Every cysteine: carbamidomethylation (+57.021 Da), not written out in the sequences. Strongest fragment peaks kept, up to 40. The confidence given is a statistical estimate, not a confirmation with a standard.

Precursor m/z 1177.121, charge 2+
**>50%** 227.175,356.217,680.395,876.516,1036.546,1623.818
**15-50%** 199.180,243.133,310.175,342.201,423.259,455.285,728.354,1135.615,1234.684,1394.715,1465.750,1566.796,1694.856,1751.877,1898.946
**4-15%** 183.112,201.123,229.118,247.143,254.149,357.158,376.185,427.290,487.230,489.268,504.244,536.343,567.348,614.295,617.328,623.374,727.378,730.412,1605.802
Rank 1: ILEVFGAGTACVVCPVGSLLYK
Posterior probability: 99%
PTMs: only the fixed ones
Calculated monoisotopic mass: 2352.2222 Da
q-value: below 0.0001
Protein's organism: Sparus aurata
Observed mass: 2352.227 Da
Interpreted peaks: y8 = 876.52, b3 = 356.22, y9 = 1036.55, b2 = 227.18, y15 = 1623.82, y6 = 680.40, y10 = 1135.62, y17 = 1751.88, y12 = 1394.72, a2 = 199.18, y13 = 1465.75, y18 = 1898.95, y2 = 310.18, int(LEV) = 342.20, int(LE) = 243.13, y11 = 1234.68, b4 = 455.29, y16 = 1694.86, y14 = 1566.80, y3 = 423.26, b7 = 730.41, int(SL) = 201.12, y5 = 623.37, int(LEVF) = 489.27, int(EV) = 229.12, int(PVGSLL) = 567.35, y4 = 536.34, a4 = 427.29, int(VF) = 247.14, int(SL-H2O) = 183.11, int(EVF) = 376.19, int(VCP) = 357.16, y15-H2O = 1605.80, int(PVG) = 254.15

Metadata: The biological material was derived from Sparus aurata. Sample details: material: skin mucus; treatment: hypoxia. The proteins underwent trypsin digestion. The instrument in this experiment was Q Exactive.